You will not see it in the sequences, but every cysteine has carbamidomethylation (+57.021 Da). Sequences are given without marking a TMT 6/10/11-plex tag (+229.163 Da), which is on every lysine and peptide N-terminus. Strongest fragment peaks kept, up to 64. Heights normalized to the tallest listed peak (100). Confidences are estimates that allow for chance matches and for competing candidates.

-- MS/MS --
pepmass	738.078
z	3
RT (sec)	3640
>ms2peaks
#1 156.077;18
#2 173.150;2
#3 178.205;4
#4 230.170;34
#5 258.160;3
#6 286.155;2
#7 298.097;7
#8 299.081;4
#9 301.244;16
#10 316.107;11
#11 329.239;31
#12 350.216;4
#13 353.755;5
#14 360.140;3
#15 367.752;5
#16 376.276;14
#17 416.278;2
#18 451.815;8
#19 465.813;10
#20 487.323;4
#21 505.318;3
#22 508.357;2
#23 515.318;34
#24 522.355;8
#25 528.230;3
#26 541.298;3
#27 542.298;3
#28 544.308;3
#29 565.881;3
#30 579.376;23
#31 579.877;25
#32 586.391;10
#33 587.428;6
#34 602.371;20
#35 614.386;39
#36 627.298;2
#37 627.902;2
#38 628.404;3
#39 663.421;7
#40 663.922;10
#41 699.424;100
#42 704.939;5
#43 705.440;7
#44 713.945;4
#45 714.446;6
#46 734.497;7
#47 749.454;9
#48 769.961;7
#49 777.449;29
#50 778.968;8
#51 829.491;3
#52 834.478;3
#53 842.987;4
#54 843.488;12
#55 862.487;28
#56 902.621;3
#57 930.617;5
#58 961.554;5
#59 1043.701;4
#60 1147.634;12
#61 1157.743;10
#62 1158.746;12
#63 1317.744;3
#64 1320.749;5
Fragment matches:
156.077,y1
316.107,y2
587.428,b1
734.497,b2
367.752,b2++
416.278,b3++
930.617,b4
465.813,b4++
1043.701,b5
522.355,b5++
1157.743,b6
579.376,b6++
627.902,b7++
663.421,b8++
713.945,b9++
842.987,b11++
298.097,y2-H2O
704.939,b9-H2O++
834.478,b11-NH3++
902.621,a4
360.140,internal-TEE
528.230,internal-PATEE
627.298,internal-PATEEV
230.170,whole tag
579.877,b6++ isotope
628.404,b7++ isotope
663.922,b8++ isotope
705.440,b9-H2O++ isotope
714.446,b9++ isotope
1158.746,b6 isotope
Call: KFPVLNPATEEVICH, very high
PTMs: only the fixed ones
Monoisotopic mass: 2211.2128 Da
Intensity explained: 36%
Bond coverage: 12 of 14
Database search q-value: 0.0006

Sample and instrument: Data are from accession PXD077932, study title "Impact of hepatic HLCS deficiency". Sample origin: Mus musculus. Conditions of this sample: run type: fraction series; material: liver; genotype: Hlcs floxed; time: 24 h fasted; tmt mix: eGFP-injected control and iCre-injected Hlcs liver knockout; fraction: 11. Digestion of the proteins employed trypsin. The peptide ions were fragmented by HCD; the mass spectrometer was Orbitrap Fusion Lumos.